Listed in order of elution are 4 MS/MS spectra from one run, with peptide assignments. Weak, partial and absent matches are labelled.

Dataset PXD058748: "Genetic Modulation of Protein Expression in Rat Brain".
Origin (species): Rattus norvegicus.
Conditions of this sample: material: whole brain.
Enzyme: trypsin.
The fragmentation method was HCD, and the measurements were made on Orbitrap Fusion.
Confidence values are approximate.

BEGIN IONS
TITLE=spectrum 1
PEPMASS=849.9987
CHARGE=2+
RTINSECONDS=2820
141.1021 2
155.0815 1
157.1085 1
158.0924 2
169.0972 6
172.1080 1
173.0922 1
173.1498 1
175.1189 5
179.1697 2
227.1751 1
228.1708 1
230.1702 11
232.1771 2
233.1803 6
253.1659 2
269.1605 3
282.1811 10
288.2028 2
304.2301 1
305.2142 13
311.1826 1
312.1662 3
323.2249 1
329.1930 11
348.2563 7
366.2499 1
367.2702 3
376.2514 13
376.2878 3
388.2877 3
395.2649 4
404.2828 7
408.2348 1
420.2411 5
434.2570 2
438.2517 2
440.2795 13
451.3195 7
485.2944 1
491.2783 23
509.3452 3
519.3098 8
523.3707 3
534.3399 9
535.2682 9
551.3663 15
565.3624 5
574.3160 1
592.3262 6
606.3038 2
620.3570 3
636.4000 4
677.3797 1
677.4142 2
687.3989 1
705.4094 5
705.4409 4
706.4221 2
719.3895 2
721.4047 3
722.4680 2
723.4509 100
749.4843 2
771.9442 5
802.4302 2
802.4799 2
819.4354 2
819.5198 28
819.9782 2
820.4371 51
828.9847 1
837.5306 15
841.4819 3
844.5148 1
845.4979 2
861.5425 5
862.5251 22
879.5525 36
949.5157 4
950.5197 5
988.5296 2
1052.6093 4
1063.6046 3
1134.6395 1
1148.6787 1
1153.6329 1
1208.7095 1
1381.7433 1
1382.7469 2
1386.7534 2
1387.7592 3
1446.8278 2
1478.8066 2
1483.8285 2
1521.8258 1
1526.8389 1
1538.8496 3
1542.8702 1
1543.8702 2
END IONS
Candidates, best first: {"(+304.21)-ADTLDPALLRPGR": 0.99}
Modified residues: a TMTpro tag on the N-terminus | Mass error: +4.7 ppm | Share of listed intensity explained: 42% | Order not shown by the fragments: P6-A7, P11-G12
Peak identities: 820.4371: b5, 879.5525: y8, 491.2783: b2, 862.5251: y8-NH3, 551.3663: int. PALLR, 376.2514: b1, 440.2795: y8^2, 305.2142: whole tag, 329.1930: y3, 282.1811: int. PAL, 348.2563: a1, 592.3262: b3, 175.1189: y1, 705.4094: b4, 395.2649: int. PALL, 312.1662: y3-NH3, 841.4819: p-NH3^2, 802.4302: b5-H2O, 988.5296: b7, 158.0924: y1-NH3, 677.4142: a4, 311.1826: y3-H2O, 157.1085: y1-H2O, 1208.7095: y11, 574.3160: b3-H2O, 687.3989: b4-H2O, 485.2944: y4

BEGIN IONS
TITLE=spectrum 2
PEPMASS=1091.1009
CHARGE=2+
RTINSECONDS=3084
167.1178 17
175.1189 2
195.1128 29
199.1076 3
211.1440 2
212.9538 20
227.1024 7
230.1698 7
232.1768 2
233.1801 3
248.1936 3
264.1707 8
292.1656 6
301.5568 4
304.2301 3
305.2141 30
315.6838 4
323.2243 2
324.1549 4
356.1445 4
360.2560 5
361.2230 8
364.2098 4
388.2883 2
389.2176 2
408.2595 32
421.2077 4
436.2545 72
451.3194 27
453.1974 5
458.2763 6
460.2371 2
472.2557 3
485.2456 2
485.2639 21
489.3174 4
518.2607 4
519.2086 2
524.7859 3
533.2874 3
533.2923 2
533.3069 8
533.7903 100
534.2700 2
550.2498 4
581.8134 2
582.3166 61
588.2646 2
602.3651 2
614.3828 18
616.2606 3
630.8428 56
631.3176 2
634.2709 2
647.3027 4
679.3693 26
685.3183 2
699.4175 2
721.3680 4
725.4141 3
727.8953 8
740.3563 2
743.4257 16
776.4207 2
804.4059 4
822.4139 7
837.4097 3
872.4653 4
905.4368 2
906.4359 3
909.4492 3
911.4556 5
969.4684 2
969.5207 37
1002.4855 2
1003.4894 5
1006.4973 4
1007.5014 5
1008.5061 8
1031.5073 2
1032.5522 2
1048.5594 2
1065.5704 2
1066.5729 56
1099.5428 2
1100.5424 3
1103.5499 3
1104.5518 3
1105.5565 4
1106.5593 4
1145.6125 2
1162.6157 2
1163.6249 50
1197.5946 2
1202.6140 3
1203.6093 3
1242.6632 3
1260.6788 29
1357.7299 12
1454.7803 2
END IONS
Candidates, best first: {"(+304.21)-MPPPPPPPPPEEYK(+304.21)": 0.99}
Modified residues: a TMTpro tag on the N-terminus and a TMTpro tag on K14 | Mass error: +1.6 ppm | Share of listed intensity explained: 67% | Order not shown by the fragments: none
Peak identities: 436.2545: b1, 582.3166: y7^2, 1066.5729: y6, 630.8428: y8^2, 1163.6249: y7, 969.5207: y5, 408.2595: a1, 305.2141: whole tag, 195.1128: int. PP, 1260.6788: y8, 451.3194: y1, 679.3693: y9^2, 614.3828: y2, 167.1178: int. PP-CO, 743.4257: y3, 1357.7299: y9, 727.8953: y10^2, 533.3069: b2, 227.1024: int. PE, 292.1656: int. PPP, 453.1974: int. PPEE, 421.2077: int. PPPE, 550.2498: int. PPPEE, 647.3027: int. PPPPEE, 356.1445: int. PEE, 324.1549: int. PPE, 872.4653: y4, 518.2607: int. PPPPE, 199.1076: int. PE-CO, 1242.6632: y8-H2O, 725.4141: y3-H2O, 616.2606: int. PPEEY, 776.4207: y11^2, 602.3651: a3, 1145.6125: y7-H2O, 519.2086: int. PEEY, 1454.7803: y10, 1048.5594: y6-H2O, 389.2176: int. PPPP

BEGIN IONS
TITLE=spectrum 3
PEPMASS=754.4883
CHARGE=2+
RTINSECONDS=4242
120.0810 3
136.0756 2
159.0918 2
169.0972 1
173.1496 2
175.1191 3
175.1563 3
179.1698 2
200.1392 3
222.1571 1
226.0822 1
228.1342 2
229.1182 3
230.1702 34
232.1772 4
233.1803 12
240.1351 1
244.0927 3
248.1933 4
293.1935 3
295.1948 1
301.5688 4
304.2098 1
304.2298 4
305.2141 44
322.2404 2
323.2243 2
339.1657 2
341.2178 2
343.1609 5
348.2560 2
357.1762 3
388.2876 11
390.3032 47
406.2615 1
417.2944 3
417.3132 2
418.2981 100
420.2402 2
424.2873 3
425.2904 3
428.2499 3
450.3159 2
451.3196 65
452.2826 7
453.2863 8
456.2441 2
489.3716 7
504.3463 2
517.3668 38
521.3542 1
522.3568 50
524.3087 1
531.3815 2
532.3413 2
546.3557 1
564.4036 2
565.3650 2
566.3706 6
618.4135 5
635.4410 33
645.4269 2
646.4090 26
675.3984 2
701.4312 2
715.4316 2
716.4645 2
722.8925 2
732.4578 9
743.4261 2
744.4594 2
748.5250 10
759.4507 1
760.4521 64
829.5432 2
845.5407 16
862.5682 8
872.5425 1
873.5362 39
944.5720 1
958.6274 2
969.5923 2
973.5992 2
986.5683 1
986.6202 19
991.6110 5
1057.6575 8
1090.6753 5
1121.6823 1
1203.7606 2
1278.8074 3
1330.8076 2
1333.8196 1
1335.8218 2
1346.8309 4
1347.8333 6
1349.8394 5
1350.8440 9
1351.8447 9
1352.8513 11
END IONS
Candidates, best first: {"(+304.21)-LVENILAK(+304.21)": 0.99}
Modified residues: a TMTpro tag on the N-terminus and a TMTpro tag on K8 | Mass error: -0.7 ppm | Share of listed intensity explained: 73% | Order not shown by the fragments: none
Peak identities: 418.2981: b1, 451.3196: y1, 760.4521: b4, 522.3568: y2, 390.3032: a1, 305.2141: whole tag, 873.5362: b5, 517.3668: b2, 635.4410: y3, 646.4090: b3, 986.6202: b6, 845.5407: y5-NH3, 748.5250: y4, 732.4578: a4, 862.5682: y5, 1057.6575: b7, 489.3716: a2, 1090.6753: y7, 343.1609: int. VEN, 991.6110: y6, 618.4135: a3, 357.1762: int. ENI, 229.1182: int. VE, 200.1392: int. NI-CO, 244.0927: int. EN, 228.1342: int. NI, 969.5923: b6-NH3, 456.2441: int. VENI, 339.1657: int. ENI-H2O, 958.6274: a6, 973.5992: y6-H2O, 504.3463: y2-H2O, 341.2178: int. NIL, 743.4261: b4-NH3, 226.0822: int. EN-H2O

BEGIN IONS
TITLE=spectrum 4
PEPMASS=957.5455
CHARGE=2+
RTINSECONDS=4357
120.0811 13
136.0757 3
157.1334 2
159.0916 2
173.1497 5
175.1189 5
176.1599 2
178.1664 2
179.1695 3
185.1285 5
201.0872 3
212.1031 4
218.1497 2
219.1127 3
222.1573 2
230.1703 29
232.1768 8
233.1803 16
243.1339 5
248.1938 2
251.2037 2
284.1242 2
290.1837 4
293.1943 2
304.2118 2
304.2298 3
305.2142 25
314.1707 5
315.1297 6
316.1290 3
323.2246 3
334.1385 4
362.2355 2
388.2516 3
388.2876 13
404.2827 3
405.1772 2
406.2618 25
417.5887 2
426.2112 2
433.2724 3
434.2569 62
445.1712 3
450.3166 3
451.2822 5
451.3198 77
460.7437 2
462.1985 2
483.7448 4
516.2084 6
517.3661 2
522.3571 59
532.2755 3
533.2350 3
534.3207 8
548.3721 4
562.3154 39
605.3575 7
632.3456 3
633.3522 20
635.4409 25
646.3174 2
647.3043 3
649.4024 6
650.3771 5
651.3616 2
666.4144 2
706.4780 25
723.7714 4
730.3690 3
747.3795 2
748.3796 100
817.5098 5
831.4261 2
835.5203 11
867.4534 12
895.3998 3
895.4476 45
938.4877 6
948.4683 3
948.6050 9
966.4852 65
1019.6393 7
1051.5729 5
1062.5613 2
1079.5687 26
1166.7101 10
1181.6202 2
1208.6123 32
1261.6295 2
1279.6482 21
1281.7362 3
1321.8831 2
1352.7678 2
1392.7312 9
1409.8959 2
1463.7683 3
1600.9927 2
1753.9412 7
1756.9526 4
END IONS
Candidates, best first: {"(+304.21)-EQADFAIEALAK(+304.21)": 0.55, "(+304.21)-EQADFALEALAK(+304.21)": 0.40}
Peak identities, assuming the first: 748.3796: b4, 451.3198: y1, 966.4852: b6, 434.2569: b1, 522.3571: y2, 895.4476: b5, 562.3154: b2, 1208.6123: b8, 1079.5687: b7, 635.4409: y3, 406.2618: a1, 706.4780: y4, 305.2142: whole tag, 1279.6482: b9, 633.3522: b3, 120.0811: F immonium, 867.4534: a5, 835.5203: y5, 1166.7101: y8, 948.6050: y6, 1392.7312: b10, 534.3207: a2, 605.3575: a3, 1019.6393: y7, 938.4877: a6, 315.1297: int. QAD, 314.1707: int. AIE, 817.5098: y5-H2O, 1051.5729: a7, 185.1285: int. AI, 243.1339: int. IE, 334.1385: int. ADF, 1463.7683: b11, 1281.7362: y9, 219.1127: int. FA, 730.3690: b4-H2O, 948.4683: b6-H2O, 201.0872: int. EA, 462.1985: int. QADF, 1261.6295: b9-H2O, 405.1772: int. ADFA, 157.1334: int. AI-CO, 1352.7678: y10